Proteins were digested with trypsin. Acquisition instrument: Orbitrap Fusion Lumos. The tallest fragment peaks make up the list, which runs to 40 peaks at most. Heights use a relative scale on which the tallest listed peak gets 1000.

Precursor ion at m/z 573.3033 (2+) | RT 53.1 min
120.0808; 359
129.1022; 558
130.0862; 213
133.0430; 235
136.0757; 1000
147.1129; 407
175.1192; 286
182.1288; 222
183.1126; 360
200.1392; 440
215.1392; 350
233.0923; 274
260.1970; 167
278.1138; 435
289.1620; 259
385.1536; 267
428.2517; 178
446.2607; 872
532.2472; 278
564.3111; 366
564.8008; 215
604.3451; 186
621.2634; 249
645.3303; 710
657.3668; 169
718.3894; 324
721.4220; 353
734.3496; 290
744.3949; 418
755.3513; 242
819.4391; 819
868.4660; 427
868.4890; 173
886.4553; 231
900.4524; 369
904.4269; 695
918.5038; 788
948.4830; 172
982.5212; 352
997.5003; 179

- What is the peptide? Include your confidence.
  YNFFKPTTK [0.99]

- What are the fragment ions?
  Y immonium at 136.0757, y4 at 446.2607, y1-18 at 129.1022, b2 at 278.1138, y1 at 147.1129, F immonium at 120.0808, y6 at 721.4220, y8 at 982.5212, y1-17 at 130.0862, y4-18 at 428.2517, y7 at 868.4890
Likely also present: QVVTNAC[Carbamidomethyl]LIK (2+, m/z 573.32): y2 at 260.1970, y5 at 604.3451, y6 at 718.3894, y7 at 819.4391, y8 at 918.5038